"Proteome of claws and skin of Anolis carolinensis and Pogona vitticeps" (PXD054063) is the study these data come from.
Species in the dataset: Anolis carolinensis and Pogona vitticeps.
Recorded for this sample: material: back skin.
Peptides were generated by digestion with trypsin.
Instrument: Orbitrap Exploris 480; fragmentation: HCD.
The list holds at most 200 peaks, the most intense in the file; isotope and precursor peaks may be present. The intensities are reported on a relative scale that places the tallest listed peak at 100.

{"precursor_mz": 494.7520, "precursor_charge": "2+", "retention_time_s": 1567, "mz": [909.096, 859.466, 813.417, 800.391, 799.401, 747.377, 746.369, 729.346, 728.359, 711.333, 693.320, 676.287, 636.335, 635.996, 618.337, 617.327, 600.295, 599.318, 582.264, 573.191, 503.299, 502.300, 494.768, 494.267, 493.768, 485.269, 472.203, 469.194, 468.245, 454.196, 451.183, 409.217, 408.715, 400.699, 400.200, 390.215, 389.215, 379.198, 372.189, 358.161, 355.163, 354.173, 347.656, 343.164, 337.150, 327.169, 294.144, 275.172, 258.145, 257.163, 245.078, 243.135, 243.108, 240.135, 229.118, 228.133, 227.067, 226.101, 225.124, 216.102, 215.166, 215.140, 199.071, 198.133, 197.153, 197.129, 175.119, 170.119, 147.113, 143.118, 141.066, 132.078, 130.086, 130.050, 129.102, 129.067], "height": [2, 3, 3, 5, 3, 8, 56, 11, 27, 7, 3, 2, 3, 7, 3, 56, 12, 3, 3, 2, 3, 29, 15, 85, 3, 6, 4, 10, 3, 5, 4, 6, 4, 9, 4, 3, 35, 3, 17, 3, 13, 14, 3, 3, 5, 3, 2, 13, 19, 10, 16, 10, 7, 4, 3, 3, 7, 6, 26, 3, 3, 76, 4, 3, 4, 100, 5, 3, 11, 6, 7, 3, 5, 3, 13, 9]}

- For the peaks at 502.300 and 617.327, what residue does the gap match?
  The step is 115.027; aspartate (D) has residue mass 115.027 and matches it.

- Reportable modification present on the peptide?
  No.

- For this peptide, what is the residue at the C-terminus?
  Lysine, symbol K.

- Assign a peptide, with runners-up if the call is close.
  ELEDLNQK
Est. probability: 85%
Runners-up: EIEDLNQK (prob. 15%)
The sequence fits with Ile and with Leu.

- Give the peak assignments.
  * 147.113 = y1
* 275.172 = y2
* 389.215 = y3
* 502.300 = y4
* 617.327 = y5
* 746.369 = y6
* 243.135 = b2
* 600.295 = b5
* 129.102 = y1-H2O
* 130.086 = y1-NH3
* 257.163 = y2-H2O
* 258.145 = y2-NH3
* 372.189 = y3-NH3
* 485.269 = y4-NH3
* 599.318 = y5-H2O
* 728.359 = y6-H2O
* 729.346 = y6-NH3
* 225.124 = b2-H2O
* 469.194 = b4-H2O
* 215.140 = a2
* 227.067 = internal ED-H2O
* 228.133 = internal LN
* 229.118 = internal DL
* 243.108 = internal NQ
* 245.078 = internal ED
* 343.164 = internal DLN
* 358.161 = internal LED
* 472.203 = internal EDLN
* 390.215 = y3 13C
* 503.299 = y4 13C
* 747.377 = y6 13C